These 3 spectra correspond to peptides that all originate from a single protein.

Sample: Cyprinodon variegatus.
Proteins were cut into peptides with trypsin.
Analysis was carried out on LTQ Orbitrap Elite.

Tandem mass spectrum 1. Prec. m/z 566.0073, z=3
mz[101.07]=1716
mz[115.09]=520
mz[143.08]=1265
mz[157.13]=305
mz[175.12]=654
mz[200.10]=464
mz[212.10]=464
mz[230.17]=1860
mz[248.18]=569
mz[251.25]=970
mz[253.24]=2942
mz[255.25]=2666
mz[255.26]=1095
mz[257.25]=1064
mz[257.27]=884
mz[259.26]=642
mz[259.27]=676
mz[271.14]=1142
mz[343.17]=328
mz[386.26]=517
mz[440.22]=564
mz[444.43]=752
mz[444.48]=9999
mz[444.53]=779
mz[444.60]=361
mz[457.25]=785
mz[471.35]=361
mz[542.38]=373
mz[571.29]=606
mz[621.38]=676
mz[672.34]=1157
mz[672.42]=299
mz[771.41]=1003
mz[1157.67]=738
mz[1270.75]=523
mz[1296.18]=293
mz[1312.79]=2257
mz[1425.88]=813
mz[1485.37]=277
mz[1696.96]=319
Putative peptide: AAQLAIK[TMT6plex]VTNPNAR (99%)
Explained peaks: [(1312.79, "y10"), (230.17, "whole tag"), (101.07, "imm. Q"), (143.08, "b2"), (672.34, "y6"), (271.14, "b3"), (771.41, "y7"), (1425.88, "y11"), (457.25, "y4"), (621.38, "y9++"), (175.12, "y1"), (571.29, "y5"), (440.22, "y4-NH3"), (115.09, "a2"), (542.38, "int. AIK[TMT6plex]"), (343.17, "y3-NH3"), (672.42, "int. K[TMT6plex]VTN")]

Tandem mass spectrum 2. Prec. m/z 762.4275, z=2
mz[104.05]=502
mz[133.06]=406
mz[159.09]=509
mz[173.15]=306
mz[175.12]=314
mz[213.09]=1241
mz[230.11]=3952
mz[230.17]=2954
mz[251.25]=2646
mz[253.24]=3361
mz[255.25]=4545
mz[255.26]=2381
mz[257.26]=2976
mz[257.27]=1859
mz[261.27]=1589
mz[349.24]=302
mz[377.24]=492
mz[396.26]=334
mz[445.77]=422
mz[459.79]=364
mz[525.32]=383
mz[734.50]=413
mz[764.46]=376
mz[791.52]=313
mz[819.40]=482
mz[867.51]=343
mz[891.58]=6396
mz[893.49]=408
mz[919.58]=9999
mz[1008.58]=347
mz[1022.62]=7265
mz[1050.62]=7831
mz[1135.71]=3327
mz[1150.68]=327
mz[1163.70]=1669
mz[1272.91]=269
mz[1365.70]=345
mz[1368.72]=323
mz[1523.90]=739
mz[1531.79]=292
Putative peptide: [TMT6plex]-FK[TMT6plex]GQMLMPN (99%)
Explained peaks: [(919.58, "b4"), (1050.62, "b5"), (1022.62, "a5"), (891.58, "a4"), (230.11, "y2"), (1135.71, "a6"), (230.17, "whole tag"), (1163.70, "b6"), (213.09, "y2-NH3"), (104.05, "imm. M"), (377.24, "b1"), (734.50, "b2"), (133.06, "y1"), (791.52, "b3"), (349.24, "a1")]

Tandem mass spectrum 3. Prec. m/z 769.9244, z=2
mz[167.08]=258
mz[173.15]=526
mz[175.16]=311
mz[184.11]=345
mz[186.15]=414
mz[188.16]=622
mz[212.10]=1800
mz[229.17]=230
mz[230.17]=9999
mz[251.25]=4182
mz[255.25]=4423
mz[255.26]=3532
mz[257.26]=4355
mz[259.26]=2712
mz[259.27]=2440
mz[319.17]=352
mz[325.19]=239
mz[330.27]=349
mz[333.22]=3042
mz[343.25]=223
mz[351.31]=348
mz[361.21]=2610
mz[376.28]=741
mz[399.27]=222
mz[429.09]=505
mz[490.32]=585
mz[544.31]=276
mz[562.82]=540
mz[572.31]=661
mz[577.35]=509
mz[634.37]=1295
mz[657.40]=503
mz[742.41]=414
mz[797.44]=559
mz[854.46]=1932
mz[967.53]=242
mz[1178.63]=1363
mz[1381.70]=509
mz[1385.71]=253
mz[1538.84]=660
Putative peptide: [TMT6plex]-MPNIGYGSNK[TMT6plex] (99%)
Explained peaks: [(230.17, "whole tag"), (333.22, "a1"), (361.21, "b1"), (854.46, "y6"), (1178.63, "y9"), (634.37, "y4"), (376.28, "y1"), (572.31, "b3"), (1538.84, "p"), (490.32, "y2"), (797.44, "y5"), (577.35, "y3"), (742.41, "b5"), (544.31, "a3"), (967.53, "y7"), (325.19, "int. PNI")]

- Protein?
  60S ribosomal protein L32 (A0A3Q2CX18).

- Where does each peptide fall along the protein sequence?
  FKGQMLMPN (49-57), MPNIGYGSNK (55-64), AAQLAIKVTNPNAR (115-128).

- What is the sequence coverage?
  A total of 30 of 135 residues (22%).